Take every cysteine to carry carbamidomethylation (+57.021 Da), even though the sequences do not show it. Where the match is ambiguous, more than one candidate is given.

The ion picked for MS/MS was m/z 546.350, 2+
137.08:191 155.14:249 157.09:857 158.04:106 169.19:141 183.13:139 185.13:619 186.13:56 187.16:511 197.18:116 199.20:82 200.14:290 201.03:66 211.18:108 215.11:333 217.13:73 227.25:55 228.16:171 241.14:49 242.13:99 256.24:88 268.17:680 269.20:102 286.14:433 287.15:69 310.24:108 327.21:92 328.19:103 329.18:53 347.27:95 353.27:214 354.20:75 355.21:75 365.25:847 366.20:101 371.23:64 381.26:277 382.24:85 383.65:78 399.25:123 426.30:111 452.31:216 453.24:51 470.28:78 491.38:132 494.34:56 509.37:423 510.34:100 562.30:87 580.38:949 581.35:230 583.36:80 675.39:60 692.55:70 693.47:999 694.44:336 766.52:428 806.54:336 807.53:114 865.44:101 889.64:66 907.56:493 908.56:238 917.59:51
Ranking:
- ALTLIAGSPLK[Label:13C(6)15N(2)], probability 99%
PTMs: a heavy SILAC label on K11; Intensity explained: 68%; Protein: Cullin-associated NEDD8-dissociated protein 1 (CAND1, Q86VP6); Stretches of unproven order: A1-L2, P9-L10
Fragment matches: 155.14 y1, 365.25 y3, 452.31 y4, 509.37 y5, 580.38 y6, 693.47 y7, 806.54 y8, 907.56 y9, 185.13 b2, 286.14 b3, 399.25 b4, 583.36 b6, 137.08 y1-H2O, 675.39 y7-H2O, 889.64 y9-H2O, 381.26 b4-H2O, 494.34 b5-H2O, 157.09 a2, 371.23 a4, 268.17 y2 or b3-H2O, 347.27 y3-H2O or y7²⁺, 366.20 y3 13C, 382.24 b4-H2O 13C, 453.24 y4 13C, 510.34 y5 13C, 581.35 y6 13C, 694.44 y7 13C, 807.53 y8 13C, 908.56 y9 13C

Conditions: This one is from Homo sapiens. The measurements were made on Orbitrap Fusion. Fragment m/z values are accurate only to about 0.5.